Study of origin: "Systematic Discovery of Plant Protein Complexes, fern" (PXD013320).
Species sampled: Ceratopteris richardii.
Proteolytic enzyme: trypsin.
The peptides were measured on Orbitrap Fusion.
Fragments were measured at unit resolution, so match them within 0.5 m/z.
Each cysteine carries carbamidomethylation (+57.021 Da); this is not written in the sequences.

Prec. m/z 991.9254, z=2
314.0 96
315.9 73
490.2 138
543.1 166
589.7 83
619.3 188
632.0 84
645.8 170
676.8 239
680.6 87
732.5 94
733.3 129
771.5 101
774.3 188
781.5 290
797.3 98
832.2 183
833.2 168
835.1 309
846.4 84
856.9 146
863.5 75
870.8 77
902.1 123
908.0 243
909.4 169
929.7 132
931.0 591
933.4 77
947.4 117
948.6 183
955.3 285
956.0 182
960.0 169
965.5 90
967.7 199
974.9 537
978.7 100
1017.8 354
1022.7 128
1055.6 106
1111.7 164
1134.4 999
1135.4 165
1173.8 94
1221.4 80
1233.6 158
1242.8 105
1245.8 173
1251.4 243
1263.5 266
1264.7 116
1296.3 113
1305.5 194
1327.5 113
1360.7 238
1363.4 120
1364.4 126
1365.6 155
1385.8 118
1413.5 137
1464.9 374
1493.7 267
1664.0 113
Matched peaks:
- y4, 490.2
- y5, 619.3
- y6, 732.5
- y10, 1134.4
- y11, 1263.5
- y13, 1464.9
- y14^2, 797.3
- b12, 1251.4
- b13, 1364.4
- b14, 1493.7
- b8-17, 832.2
- y8 or y17^2, 948.6
- y10 M+1, 1135.4
- y11 M+1, 1264.7
Ranking:
#1 STNSESNEGETDLETQNK	high, 90%
Modified residues: none
Chemical formula: C76H123N23O39
Calculated monoisotopic mass: 1981.8349 Da
Mass error: +0.7 ppm
Matched intensity: 29%
Order not fixed by the main ion series: S1-S4, S6-N7, G9-D12, T15-K18